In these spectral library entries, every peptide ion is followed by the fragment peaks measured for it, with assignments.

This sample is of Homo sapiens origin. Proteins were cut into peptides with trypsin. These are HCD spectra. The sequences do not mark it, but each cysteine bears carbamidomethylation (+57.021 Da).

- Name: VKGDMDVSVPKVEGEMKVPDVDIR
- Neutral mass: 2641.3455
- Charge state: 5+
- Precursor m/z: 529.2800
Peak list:
101.0718, 0.06; 104.0537, 0.11 "Imm-M"; 110.0722, 0.08; 120.0816, 0.13;
129.1030, 1.00; 136.0764, 0.06; 143.1186, 0.08; 147.1136, 0.05;
159.1136, 0.36 "int(VS-CO)"; 171.1135, 0.07; 175.1199, 0.18 "y1"; 183.1503, 0.06;
187.1087, 0.15 "int(VS)"; 201.1246, 0.10; 213.0882, 0.07 "int(PD)"; 226.1562, 0.21 "int(PK)";
228.1363, 0.06; 228.1723, 0.06 "b2"; 252.1359, 0.05; 260.1432, 0.06 "int(MK)";
288.2043, 1.00 "y2"; 299.1737, 0.06; 323.6493, 0.05 "b6++"; 325.2246, 0.08 "int(VPK)";
357.6939, 0.19 "y6++"; 400.2205, 0.08 "b4"; 403.2315, 0.06 "y3"; 419.1222, 0.05 "int(GDMD)";
427.1843, 0.14 "int(PDVD)"; 434.2753, 0.05; 434.7778, 0.08; 450.2383, 0.06;
454.2671, 0.05 "int(PKVE)"; 485.7753, 0.05; 490.7676, 0.06; 499.7726, 0.16;
502.3030, 0.17 "y4"; 531.7869, 0.06; 547.2205, 0.11; 571.3110, 0.13 "y15+++";
617.3270, 0.08 "y5"; 640.3329, 0.13 "int(PKVEGE)"; 644.4131, 0.13; 646.2893, 0.50 "b6";
674.3233, 0.09; 694.3490, 0.06 "y12++"; 712.8626, 0.06 "b14-NH3++"; 713.3657, 0.07 "b14-NH3++ isotope";
714.3812, 0.95 "y6"; 743.8853, 0.10 "y13++"; 745.3652, 0.05 "b7"; 755.3781, 0.07;
757.4982, 0.08; 758.4965, 0.09; 771.3746, 0.18; 773.3869, 0.11;
813.4498, 0.15 "y7"; 814.3850, 0.07 "b8-H2O"; 832.3802, 0.06; 856.4567, 0.12 "y15++";
885.5632, 0.05; 886.5551, 0.06; 899.4677, 0.12; 998.5408, 0.10
Confidence: firm